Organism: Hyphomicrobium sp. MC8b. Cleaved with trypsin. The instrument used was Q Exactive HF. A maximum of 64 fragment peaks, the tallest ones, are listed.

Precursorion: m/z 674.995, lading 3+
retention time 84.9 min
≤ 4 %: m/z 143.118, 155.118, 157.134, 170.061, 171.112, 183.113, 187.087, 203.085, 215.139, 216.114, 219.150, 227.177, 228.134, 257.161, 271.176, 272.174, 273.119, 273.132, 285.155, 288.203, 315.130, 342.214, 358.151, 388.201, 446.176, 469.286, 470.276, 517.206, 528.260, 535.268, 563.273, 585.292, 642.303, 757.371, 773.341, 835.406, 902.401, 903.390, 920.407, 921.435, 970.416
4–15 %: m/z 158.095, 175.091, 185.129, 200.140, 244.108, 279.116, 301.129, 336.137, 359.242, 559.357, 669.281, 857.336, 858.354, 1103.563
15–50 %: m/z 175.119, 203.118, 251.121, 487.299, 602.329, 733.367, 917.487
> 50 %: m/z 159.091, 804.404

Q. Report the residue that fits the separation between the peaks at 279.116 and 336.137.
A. Taking the difference yields 57.021, in agreement with glycine (G), residue mass 57.021.

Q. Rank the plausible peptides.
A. FMGAGVGWNWIAMDQAIR
Conf.: 0.99
Also possible: none in contention

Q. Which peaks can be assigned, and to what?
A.
IA-CO internal: 157.134
y1-NH3: 158.095
immonium W: 159.091
AM-CO internal: 175.091
y1: 175.119
IA internal: 185.129
AM internal: 203.085
GW-CO internal: 216.114
AGV internal: 228.134
GW internal: 244.108
a2: 251.121
y2-NH3: 271.176
b2: 279.116
GAGV internal: 285.155
y2: 288.203
WN internal: 301.129
DQA internal: 315.130
b3: 336.137
y3-NH3: 342.214
GWN internal: 358.151
y3: 359.242
y4-H2O: 469.286
y4-NH3: 470.276
y4: 487.299
y5: 602.329
y6: 733.367
y7: 804.404
b9-H2O: 902.401
b9-NH3: 903.390
y8: 917.487
b9: 920.407
y9: 1103.563